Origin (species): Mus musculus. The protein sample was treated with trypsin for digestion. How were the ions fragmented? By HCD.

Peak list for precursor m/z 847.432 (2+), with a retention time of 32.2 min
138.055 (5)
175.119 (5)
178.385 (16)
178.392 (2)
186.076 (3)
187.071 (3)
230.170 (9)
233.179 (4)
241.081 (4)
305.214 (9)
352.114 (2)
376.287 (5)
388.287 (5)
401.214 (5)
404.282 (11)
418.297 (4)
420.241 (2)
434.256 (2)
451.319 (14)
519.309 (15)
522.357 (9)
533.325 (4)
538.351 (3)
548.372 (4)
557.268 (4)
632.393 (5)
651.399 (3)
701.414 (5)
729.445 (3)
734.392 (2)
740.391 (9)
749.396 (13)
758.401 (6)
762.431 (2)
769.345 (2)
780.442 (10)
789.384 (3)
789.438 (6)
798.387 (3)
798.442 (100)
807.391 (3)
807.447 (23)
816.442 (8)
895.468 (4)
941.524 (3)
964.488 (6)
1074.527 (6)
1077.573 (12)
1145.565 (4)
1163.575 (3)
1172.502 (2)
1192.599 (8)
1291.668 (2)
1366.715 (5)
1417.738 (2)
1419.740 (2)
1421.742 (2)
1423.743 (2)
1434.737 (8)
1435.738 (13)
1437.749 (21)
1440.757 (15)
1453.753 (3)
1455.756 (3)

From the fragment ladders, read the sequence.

The precursor appears at m/z 847.432 with charge 2+; its neutral mass is 1692.849 Da.

From the C-terminus, the y series, with water plus one proton (19.018) as its origin:
y1 451.319: +432.301 = K(+304.21)
y2 522.357: +71.038 = A
y3 651.399: +129.042 = E
y4 780.442: +129.043 = E
y5 895.468: +115.026 = D
Gap between the last y ion and the whole peptide (MH+): 798.39 = a stretch of undetermined residues

With a proton (1.007) as the starting point, the b ladder from the N-terminus reads:
b1 404.282: +403.275 = V with the terminal +304.21
b2 519.309: +115.027 = D
b3 632.393: +113.084 = L/I
b(n) 1172.502: +540.109 = a stretch of undetermined residues
From the last b ion up to MH+ less water: 503.34 = a gap, perhaps A + K(+304.21)

b 632.393 plus y 895.468 differs from the neutral mass plus two protons by 167.00 = S(+79.97)

The matching peptide is [TMTpro]-VDLS[Phospho]DEEAK[TMTpro]; 1692.847 Da is its calculated mass. The ladders do not distinguish L from I.

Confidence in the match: confident, 99%
Ion assignments: 451.32 is y1 | 522.36 is y2 | 651.40 is y3 | 780.44 is y4 | 895.47 is y5 | 404.28 is b1 | 519.31 is b2 | 632.39 is b3 | 1172.50 is b7 | 762.43 is y4-H2O | 964.49 is y6-H3PO4 | 1077.57 is y7-H3PO4 | 1192.60 is y8-H3PO4 | 701.41 is b4-H3PO4 | 816.44 is b5-H3PO4 | 1074.53 is b7-H3PO4 | 1145.57 is b8-H3PO4 | 376.29 is a1 | 798.44 is precursor-H3PO4++ | 305.21 is intact tag